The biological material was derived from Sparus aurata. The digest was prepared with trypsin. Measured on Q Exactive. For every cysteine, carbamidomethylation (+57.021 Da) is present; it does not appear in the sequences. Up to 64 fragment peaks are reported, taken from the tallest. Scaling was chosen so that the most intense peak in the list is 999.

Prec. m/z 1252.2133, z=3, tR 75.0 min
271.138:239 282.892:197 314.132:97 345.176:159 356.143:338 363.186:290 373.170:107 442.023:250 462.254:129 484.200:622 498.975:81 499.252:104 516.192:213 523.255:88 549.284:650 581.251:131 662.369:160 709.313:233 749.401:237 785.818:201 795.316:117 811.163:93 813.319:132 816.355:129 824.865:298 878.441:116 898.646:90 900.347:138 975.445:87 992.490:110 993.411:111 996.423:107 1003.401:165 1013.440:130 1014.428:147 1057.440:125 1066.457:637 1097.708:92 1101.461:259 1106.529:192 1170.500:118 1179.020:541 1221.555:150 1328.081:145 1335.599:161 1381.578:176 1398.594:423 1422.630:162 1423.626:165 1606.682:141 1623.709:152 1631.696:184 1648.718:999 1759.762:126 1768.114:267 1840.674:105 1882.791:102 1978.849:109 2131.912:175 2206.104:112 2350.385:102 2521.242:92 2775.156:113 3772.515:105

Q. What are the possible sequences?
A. AAQLDSPTDDSPAEPQPEEQPESNDNNESLSVESK
How sure: confident, 99%
Also possible: nothing close

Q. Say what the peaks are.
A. 271.138 b3+ | 314.132 internal-PTD | 345.176 y3-H2O+ | 356.143 internal-PEE | 363.186 y3+ | 462.254 y4+ | 484.200 internal-QPEE | 499.252 b5+ | 516.192 internal-PTDDS | 549.284 y5+ | 581.251 internal-PQPEE | 662.369 y6+ | 709.313 internal-PQPEEQ | 749.401 y7+ | 816.355 y15-NH3++ | 824.865 y15++ | 878.441 y8+ | 992.490 y9+ | 996.423 b10-H2O+ | 1014.428 b10+ | 1066.457 y19++ | 1101.461 b11+ | 1106.529 y10+ | 1170.500 y21-NH3++ | 1179.020 y21++ | 1221.555 y11+ | 1335.599 y12+ | 1381.578 b14-NH3+ | 1398.594 b14+ | 1422.630 y13+ | 1423.626 y13+ 13C | 1606.682 b16-NH3+ | 1623.709 b16+ | 1631.696 y15-NH3+ | 1648.718 y15+ | 1759.762 y16-NH3+ | 1978.849 b19+ | 2131.912 y19+